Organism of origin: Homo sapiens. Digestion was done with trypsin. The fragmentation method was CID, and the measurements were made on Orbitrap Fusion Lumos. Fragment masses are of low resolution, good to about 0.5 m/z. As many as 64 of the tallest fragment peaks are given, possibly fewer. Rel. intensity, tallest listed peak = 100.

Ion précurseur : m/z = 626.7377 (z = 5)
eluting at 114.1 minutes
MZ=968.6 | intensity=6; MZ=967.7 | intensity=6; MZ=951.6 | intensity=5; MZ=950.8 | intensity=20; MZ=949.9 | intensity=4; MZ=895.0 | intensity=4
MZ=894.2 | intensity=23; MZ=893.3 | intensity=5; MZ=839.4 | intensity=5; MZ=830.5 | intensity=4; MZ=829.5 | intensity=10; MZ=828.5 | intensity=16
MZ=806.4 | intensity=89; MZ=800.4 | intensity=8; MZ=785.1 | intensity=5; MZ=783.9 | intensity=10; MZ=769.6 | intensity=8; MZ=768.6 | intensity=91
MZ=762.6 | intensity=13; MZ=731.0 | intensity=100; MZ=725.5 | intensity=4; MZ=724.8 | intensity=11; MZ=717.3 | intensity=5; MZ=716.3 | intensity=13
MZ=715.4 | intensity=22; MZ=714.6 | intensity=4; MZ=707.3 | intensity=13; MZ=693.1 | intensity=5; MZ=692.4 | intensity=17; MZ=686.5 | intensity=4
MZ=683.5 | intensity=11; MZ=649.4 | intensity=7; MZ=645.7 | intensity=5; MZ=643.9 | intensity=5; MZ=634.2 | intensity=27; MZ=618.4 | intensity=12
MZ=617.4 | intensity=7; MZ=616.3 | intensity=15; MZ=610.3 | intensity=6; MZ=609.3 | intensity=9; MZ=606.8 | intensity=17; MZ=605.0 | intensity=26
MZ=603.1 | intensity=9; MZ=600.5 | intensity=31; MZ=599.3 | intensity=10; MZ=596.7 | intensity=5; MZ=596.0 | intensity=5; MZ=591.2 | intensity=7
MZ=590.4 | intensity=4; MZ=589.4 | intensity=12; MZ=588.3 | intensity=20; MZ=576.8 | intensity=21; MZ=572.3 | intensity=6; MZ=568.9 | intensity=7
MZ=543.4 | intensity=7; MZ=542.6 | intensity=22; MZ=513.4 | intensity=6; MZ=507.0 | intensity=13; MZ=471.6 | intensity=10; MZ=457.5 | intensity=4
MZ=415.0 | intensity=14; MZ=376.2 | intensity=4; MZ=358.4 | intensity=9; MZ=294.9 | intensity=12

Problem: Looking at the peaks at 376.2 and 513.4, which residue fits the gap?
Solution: The gap is 137.2, which matches histidine (H), residue mass 137.1.

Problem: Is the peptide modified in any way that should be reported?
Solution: Yes, the following: a TMT 6/10/11-plex tag on the N-terminus and a TMT 6/10/11-plex tag on K23.

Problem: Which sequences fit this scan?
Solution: [TMT6plex]-EQEVLIDEQLHSPEGLAVDWVHK[TMT6plex] [0.99]

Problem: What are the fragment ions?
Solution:
376.2	y1
507.0	y6^2+
513.4	y2
542.6	y7^2+
588.3	a3
599.3	b3-NH3 or y8^2+
600.5	y14-H2O^3+
616.3	b3
617.4	b3 13C
692.4	y16^3+ or y10^2+
715.4	b4
716.3	b4 13C
783.9	y12^2+
828.5	b5
829.5	b5 13C
967.7	b15^2+

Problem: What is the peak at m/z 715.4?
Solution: At m/z 715.4: b4, corresponding to the first 4 residues (EQEV), charge 1+.

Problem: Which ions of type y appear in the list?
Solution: y1, y2, y6, y7 and y12.